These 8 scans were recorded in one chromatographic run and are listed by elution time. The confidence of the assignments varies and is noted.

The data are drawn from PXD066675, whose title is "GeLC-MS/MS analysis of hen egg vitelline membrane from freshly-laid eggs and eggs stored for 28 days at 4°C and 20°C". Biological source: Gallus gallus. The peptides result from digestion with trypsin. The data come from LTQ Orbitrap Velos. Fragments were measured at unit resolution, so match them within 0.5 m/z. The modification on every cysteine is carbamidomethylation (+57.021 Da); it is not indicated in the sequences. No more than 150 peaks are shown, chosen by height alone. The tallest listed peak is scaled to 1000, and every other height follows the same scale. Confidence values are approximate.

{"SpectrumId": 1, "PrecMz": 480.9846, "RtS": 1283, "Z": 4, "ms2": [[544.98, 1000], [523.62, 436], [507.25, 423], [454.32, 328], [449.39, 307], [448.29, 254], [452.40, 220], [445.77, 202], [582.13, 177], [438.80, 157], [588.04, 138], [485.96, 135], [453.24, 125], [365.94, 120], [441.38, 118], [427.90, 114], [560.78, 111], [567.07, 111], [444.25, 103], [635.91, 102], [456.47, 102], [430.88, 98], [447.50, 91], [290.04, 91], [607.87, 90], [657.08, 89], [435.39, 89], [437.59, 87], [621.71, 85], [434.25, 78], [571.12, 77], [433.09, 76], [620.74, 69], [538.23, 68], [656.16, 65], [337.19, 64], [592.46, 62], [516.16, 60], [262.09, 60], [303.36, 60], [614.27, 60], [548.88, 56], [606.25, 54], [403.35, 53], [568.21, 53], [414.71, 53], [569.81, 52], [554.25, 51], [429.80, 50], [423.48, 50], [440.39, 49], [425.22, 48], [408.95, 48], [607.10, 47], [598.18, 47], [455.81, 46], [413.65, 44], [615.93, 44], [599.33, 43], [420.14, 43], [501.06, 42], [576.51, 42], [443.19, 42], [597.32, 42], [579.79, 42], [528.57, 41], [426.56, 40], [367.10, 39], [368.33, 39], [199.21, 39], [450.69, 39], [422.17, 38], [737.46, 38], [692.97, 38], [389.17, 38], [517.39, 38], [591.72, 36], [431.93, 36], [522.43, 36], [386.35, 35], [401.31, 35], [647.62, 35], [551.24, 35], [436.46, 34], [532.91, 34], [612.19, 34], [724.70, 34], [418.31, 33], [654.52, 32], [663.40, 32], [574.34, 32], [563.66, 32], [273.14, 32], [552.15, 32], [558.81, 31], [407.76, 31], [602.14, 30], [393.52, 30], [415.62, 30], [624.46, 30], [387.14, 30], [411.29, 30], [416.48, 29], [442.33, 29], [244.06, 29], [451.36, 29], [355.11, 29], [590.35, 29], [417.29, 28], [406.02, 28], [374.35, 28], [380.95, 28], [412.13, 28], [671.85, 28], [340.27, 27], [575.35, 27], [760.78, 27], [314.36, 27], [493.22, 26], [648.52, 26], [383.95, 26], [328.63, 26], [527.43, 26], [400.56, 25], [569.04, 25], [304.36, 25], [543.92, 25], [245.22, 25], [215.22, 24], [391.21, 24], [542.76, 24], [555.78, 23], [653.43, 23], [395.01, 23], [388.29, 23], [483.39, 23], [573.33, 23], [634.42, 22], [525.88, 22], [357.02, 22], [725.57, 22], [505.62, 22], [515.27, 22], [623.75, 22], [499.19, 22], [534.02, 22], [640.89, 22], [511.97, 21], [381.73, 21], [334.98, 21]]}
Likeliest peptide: unidentified

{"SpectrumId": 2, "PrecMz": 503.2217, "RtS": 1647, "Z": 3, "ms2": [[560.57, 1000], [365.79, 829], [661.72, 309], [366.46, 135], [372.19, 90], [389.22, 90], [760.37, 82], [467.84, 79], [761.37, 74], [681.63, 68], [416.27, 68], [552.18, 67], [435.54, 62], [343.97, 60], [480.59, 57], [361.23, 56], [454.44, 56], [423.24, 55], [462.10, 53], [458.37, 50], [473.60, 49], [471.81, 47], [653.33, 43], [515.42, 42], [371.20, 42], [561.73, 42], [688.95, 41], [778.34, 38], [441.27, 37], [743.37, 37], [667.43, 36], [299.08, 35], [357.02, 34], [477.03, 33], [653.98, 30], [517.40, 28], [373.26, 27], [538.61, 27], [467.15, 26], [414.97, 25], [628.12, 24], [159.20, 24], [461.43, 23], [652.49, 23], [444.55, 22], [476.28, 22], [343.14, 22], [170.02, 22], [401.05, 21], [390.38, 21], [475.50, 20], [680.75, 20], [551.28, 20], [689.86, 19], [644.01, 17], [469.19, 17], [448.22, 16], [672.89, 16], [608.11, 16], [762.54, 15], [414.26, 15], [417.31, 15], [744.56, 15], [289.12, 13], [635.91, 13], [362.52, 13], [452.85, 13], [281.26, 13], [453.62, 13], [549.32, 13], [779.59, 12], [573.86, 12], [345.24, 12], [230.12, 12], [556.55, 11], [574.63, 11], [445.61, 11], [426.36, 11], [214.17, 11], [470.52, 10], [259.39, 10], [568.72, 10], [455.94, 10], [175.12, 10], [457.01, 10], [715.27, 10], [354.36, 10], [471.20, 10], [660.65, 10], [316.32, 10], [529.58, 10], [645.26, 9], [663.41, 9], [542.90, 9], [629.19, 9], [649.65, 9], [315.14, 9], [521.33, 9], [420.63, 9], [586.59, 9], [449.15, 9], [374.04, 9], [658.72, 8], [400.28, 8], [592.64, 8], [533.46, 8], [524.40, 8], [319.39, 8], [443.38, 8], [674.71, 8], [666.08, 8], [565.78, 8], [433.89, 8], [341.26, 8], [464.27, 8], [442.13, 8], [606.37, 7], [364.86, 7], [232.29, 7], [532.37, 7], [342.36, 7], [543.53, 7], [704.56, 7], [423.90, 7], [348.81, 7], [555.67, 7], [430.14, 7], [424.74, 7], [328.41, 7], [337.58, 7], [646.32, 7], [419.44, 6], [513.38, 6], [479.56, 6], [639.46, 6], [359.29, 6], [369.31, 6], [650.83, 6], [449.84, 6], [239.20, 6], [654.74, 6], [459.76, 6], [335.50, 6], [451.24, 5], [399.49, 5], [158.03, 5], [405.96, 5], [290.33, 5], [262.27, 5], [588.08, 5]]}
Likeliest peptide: WW(ox)CNDGRTPGSR, 55%; alternatively W(ox)WCNDGRTPGSR, 20%; alternatively another sequence or form, 25%
The fragments leave the site open.
What each peak is under the best match:
560.57 y10(2+)
365.79 y7(2+)
661.72 y11(2+)
372.19 b2-NH3
389.22 b2
760.37 b5-H2O
416.27 y4
361.23 a2
423.24 y8(2+)
778.34 b5
517.40 y5
373.26 b2-NH3 iso1
390.38 b2 iso1
417.31 y4 iso1

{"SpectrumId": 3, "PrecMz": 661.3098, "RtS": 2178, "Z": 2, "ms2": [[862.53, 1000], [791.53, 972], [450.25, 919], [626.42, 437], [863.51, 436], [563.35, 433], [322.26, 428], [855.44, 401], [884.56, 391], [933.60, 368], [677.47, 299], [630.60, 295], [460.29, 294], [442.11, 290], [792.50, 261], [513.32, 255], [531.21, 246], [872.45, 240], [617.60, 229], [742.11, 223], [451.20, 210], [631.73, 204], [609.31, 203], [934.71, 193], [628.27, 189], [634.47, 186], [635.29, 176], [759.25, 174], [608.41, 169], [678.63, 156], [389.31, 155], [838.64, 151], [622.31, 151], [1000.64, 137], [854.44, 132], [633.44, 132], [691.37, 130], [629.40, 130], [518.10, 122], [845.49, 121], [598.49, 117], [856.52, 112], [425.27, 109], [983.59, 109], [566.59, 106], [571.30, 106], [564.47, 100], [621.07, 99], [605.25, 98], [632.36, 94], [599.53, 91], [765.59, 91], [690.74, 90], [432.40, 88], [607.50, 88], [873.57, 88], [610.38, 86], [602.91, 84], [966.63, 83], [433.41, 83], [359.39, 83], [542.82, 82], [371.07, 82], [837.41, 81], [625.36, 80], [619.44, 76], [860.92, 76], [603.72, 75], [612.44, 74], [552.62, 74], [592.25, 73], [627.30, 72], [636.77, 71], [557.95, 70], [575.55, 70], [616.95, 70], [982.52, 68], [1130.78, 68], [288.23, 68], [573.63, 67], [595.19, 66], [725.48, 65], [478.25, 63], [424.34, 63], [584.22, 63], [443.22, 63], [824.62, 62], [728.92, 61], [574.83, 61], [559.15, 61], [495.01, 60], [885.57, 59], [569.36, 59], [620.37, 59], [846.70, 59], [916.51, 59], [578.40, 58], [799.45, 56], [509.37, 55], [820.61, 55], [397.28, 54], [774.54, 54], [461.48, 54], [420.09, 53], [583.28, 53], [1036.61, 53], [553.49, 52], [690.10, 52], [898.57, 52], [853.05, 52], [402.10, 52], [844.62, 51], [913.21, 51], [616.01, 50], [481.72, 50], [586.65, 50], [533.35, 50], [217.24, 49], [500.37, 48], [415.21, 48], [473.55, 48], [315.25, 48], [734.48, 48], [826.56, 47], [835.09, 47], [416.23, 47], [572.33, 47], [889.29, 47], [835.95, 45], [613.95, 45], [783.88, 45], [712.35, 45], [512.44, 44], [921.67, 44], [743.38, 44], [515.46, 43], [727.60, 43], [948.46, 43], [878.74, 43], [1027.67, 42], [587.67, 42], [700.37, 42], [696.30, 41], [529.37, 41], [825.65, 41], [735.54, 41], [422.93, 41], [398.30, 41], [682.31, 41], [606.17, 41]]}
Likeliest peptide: GDDTAANNIQFR, 99%
Molecular formula: C54H84N18O21 | Error: -0.6 ppm | Specificity: one end was not made by the enzyme
What each peak is:
862.53 y7
791.53 y6
450.25 y3
863.51 y7 iso1
563.35 y4
322.26 y2
855.44 b9-NH3
933.60 y8
677.47 y5
460.29 b5
792.50 y6 iso1
513.32 b6-H2O
531.21 b6
872.45 b9
451.20 y3 iso1
934.71 y8 iso1
628.27 b7-NH3
678.63 y5 iso1
389.31 b4
1000.64 b10
854.44 b9-H2O
845.49 y7-NH3
856.52 b9-NH3 iso1
564.47 y4 iso1
873.57 b9 iso1
982.52 b10-H2O
288.23 b3
916.51 y8-NH3
461.48 b5 iso1

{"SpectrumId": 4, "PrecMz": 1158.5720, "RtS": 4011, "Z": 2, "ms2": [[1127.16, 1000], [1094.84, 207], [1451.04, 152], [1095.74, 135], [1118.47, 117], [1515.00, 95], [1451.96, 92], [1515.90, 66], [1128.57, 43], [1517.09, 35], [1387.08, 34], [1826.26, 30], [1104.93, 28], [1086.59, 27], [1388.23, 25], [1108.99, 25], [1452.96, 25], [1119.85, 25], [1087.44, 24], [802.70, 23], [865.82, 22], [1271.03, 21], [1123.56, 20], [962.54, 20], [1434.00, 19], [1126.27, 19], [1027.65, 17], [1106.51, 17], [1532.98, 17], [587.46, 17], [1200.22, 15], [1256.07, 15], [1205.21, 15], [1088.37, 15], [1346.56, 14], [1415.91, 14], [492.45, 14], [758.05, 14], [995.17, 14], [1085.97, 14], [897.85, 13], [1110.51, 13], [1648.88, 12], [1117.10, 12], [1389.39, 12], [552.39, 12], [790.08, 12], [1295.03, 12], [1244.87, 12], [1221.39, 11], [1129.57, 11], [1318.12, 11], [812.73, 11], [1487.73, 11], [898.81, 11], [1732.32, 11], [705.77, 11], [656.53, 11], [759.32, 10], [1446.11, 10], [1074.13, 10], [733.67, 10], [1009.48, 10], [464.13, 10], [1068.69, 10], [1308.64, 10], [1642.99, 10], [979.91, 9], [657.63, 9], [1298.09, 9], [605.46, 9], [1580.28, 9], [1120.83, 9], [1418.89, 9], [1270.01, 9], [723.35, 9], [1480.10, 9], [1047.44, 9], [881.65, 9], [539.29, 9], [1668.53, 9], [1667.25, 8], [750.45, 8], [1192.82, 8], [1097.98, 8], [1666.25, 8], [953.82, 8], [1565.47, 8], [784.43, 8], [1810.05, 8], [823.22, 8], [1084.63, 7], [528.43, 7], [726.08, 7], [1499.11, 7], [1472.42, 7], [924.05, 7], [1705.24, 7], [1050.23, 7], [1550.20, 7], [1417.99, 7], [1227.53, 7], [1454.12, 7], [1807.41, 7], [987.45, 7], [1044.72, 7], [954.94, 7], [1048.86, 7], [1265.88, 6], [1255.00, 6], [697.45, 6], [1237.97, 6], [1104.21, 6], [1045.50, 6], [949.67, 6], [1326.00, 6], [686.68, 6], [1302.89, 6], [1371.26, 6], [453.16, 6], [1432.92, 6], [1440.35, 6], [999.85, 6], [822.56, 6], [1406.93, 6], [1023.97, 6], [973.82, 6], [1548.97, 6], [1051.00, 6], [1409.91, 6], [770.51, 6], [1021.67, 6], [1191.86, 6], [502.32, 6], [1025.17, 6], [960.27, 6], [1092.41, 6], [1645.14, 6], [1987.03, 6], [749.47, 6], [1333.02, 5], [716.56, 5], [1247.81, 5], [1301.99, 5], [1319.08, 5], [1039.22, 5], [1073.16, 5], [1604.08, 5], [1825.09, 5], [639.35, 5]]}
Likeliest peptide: VTEQESKPVQM(ox)M(ox)YQIGLFR, 20%; alternatively VTEQESKP(ox)VQM(ox)MYQIGLFR, 15%; alternatively another sequence or form, 65%
The fragments leave the site open.
What each peak is under the best match:
1515.00 y12
1515.90 y12 iso1
1108.99 y18(2+)
865.82 y14(2+)

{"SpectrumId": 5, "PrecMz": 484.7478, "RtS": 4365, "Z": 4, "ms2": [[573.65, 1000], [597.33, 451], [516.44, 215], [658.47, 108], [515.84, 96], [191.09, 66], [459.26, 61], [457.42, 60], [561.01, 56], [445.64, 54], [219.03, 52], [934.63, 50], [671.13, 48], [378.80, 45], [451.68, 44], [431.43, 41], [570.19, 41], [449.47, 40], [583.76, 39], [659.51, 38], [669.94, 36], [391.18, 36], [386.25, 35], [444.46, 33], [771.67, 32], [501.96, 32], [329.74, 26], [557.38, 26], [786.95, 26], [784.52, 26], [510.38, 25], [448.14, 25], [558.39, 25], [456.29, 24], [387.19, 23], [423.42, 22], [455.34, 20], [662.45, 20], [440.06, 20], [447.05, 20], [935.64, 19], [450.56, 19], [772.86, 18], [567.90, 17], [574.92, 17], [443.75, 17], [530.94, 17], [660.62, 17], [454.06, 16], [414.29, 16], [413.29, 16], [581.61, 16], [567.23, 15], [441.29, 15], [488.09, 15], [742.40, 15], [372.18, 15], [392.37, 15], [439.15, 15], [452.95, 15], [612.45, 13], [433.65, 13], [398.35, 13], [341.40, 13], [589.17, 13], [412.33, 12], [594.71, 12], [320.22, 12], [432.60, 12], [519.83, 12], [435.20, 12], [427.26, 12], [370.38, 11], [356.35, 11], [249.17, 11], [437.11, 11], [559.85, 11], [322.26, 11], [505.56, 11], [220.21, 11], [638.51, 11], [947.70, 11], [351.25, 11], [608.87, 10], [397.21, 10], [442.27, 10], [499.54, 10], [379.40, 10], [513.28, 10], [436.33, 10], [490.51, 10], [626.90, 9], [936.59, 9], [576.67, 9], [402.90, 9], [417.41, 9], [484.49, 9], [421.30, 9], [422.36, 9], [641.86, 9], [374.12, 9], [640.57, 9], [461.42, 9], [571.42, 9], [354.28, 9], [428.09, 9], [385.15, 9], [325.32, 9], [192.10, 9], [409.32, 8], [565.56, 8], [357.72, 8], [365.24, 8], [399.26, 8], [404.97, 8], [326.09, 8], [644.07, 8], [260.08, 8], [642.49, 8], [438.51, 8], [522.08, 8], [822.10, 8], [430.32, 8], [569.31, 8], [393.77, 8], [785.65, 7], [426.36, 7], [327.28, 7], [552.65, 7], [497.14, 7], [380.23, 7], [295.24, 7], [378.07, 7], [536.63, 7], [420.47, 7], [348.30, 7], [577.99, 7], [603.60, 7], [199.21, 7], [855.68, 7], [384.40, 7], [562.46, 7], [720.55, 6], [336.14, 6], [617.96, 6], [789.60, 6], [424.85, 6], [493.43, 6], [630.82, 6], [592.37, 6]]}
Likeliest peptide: FAGDDRNLIYITCHLK, 80%; alternatively another sequence or form, 20%
What each peak is:
573.65 y14(3+)
597.33 y15(3+)
516.44 y12(3+)
658.47 y5
934.63 y7
659.51 y5 iso1
391.18 b4
771.67 y6
501.96 b9(2+)
557.38 y4
662.45 b6
935.64 y7 iso1
772.86 y6 iso1

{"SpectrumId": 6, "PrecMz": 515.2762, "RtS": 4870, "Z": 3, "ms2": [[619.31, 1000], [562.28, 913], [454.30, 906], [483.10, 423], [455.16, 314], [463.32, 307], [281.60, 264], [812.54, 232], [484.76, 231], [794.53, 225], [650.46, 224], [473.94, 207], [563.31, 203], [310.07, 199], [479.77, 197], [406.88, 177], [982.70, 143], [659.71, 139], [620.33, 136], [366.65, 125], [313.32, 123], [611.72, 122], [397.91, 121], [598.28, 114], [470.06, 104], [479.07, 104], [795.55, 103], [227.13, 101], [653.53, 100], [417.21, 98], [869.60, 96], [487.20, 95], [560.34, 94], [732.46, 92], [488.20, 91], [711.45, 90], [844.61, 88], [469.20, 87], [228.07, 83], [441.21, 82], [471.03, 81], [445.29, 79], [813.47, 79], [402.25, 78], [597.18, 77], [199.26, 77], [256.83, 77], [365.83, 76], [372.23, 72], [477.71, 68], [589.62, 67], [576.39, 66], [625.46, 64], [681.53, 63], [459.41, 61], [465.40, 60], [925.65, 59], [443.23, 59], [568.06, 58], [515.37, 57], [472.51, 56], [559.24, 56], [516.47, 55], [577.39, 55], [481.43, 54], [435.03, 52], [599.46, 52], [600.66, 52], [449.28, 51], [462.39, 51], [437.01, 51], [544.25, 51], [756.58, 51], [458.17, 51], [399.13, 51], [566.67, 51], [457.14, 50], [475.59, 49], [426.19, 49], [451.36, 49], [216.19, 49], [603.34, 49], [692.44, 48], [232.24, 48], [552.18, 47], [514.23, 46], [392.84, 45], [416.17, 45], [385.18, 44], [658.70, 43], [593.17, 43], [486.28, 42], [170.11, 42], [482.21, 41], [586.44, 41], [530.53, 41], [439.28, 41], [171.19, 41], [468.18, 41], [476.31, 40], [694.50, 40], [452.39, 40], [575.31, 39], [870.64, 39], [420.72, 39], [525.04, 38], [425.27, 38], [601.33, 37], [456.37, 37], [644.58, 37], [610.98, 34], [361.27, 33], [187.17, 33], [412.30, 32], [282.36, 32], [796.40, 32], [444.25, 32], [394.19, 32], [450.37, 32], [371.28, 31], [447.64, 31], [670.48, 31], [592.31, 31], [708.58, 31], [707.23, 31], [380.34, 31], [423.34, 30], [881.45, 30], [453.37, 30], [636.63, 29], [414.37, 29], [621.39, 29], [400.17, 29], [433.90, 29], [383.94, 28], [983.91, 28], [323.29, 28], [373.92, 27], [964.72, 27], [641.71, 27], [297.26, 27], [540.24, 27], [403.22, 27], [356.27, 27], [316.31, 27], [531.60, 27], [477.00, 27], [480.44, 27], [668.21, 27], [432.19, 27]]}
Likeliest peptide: LINAADLTLGP(ox)AACK, 90%
Molecular formula: C66H114N18O22S | Error: -0.5 ppm
What each peak is:
619.31 y6
562.28 y5
454.30 b9-H2O(2+)
483.10 b10-H2O(2+) or b5
463.32 b9(2+)
812.54 b8
650.46 y13-H2O(2+)
473.94 y9(2+)
563.31 y5 iso1
406.88 b8(2+)
982.70 b10
659.71 y13(2+)
620.33 y6 iso1
366.65 y7(2+)
313.32 a3
397.91 b8-H2O(2+)
598.28 b6
227.13 b2
417.21 y8(2+)
732.46 y7
711.45 b7
813.47 b8 iso1
599.46 b6 iso1
449.28 y4
412.30 b4

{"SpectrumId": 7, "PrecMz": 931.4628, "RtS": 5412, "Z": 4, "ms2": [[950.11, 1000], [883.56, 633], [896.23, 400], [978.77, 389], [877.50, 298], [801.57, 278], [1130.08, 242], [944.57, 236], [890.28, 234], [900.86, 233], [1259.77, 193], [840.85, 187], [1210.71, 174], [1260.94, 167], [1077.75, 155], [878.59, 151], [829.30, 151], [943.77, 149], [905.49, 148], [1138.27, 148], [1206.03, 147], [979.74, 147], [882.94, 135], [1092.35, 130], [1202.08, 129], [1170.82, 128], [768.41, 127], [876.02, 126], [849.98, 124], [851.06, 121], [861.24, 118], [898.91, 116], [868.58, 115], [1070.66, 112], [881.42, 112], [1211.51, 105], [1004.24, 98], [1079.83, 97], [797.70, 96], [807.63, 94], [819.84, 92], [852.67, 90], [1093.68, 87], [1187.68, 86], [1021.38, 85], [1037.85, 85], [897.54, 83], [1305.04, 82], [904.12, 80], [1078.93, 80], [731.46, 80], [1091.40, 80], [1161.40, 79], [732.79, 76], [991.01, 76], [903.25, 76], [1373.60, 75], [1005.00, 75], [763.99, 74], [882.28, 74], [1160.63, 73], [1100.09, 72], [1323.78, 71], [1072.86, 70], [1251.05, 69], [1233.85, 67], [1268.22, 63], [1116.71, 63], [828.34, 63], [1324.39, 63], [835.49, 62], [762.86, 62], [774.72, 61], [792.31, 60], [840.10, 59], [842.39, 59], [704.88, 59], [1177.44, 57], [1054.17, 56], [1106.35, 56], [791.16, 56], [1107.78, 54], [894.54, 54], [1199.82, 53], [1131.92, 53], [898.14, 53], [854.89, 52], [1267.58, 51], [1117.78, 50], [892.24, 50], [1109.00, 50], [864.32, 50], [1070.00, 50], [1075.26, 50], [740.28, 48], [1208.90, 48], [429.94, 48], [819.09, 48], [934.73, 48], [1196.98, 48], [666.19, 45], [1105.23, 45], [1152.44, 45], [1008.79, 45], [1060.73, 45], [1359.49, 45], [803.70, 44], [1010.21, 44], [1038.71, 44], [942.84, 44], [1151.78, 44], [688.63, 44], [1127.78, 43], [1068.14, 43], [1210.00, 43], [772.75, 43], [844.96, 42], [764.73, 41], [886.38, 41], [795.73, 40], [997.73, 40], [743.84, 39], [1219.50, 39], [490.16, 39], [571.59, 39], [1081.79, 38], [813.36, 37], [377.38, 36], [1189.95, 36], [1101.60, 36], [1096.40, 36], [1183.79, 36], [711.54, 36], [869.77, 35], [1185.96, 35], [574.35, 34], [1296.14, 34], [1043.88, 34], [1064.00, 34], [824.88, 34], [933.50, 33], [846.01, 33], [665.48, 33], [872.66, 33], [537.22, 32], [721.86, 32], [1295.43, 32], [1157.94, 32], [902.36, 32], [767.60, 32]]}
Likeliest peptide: not identified

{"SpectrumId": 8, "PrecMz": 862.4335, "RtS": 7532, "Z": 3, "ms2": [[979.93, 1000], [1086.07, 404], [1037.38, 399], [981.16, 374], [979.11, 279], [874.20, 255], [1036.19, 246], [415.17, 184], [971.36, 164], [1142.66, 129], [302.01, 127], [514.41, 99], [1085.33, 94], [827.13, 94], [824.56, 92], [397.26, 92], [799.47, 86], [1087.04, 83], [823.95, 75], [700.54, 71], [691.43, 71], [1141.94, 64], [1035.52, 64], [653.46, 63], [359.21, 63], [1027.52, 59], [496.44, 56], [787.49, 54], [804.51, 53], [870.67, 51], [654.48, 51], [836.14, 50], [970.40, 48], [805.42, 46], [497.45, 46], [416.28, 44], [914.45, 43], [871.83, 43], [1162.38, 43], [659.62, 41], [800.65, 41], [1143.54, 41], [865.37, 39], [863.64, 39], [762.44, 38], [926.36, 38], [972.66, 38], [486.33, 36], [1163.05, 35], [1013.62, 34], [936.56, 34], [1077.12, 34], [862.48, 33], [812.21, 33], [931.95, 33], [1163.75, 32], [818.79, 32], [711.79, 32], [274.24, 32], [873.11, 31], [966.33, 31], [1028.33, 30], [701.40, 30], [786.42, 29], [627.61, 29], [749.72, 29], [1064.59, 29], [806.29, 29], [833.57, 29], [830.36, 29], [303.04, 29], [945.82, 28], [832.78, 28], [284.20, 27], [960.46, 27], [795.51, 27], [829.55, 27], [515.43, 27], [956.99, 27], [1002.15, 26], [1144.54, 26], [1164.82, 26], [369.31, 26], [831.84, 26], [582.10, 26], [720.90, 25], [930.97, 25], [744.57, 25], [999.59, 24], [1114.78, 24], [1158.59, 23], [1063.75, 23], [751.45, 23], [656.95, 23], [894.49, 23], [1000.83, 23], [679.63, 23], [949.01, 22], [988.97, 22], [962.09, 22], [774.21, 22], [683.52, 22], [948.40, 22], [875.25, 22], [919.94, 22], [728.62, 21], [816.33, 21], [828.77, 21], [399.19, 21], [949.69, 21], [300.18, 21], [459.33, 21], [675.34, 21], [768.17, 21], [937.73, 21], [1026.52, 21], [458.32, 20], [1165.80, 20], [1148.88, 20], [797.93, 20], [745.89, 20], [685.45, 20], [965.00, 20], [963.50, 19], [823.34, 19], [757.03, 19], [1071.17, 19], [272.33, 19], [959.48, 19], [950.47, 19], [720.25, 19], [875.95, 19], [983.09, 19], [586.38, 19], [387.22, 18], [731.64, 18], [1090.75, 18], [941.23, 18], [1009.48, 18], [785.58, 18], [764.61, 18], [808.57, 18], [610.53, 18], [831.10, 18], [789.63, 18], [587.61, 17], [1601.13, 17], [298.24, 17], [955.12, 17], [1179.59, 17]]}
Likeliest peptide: DWLVIPDAAAAYIYEAVNKVSPR + an aluminium ion in place of three protons (+23.958 Da) (site open), 90%
What each peak is:
979.93 y18(2+)
1086.07 y20(2+)
1036.19 y19(2+)
415.17 b3
971.36 y18-H2O(2+) or y18-NH3(2+)
1142.66 y21(2+)
302.01 b2
514.41 b4
824.56 y22(3+)
397.26 b3-H2O
799.47 y7
700.54 y6
359.21 y3
416.28 b3 iso1
800.65 y7 iso1
701.40 y6 iso1
515.43 b4 iso1
999.59 y9
458.32 y4